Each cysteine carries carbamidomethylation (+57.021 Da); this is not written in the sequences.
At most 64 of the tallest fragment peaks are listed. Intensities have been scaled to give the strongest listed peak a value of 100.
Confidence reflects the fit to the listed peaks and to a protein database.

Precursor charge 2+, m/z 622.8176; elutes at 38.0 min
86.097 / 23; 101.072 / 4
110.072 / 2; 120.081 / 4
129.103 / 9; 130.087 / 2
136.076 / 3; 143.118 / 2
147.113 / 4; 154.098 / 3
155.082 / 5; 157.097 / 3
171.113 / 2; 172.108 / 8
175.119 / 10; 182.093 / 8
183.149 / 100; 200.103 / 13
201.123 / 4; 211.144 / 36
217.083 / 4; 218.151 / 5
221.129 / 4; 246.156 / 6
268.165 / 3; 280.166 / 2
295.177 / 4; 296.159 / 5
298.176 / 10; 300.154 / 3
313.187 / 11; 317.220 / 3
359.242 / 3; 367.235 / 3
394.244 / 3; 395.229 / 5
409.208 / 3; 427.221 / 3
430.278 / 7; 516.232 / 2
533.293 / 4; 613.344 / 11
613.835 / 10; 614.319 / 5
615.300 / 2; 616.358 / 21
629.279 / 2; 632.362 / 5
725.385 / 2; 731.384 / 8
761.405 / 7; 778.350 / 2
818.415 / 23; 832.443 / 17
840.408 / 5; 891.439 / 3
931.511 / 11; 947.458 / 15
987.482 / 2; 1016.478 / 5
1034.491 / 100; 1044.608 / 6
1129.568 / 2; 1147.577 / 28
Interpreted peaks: y(1) 175.119, y(2) 246.156, y(3) 359.242, y(4) 430.278, y(5) 616.358, y(6) 731.384, y(7) 818.415, y(8) 947.458, y(9) 1034.491, y(10) 1147.577, b(2) 211.144, b(3) 298.176, b(4) 427.221, b(6) 629.279, y(9)-H2O 1016.478, y(10)-H2O 1129.568, b(3)-H2O 280.166, b(4)-H2O 409.208, a(2) 183.149, internal-LS 201.123, internal-SE 217.083, immonium L/I 86.097
Peptide call: PLSESDWAIAR
Match confidence: 99%
Other contenders: none found
PTMs: none
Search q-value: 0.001
Observed mass: 1243.621 Da

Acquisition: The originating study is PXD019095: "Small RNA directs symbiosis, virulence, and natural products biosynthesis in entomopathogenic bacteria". Biological source: Photorhabdus laumondii. Digest: trypsin. Instrument of acquisition: Q Exactive.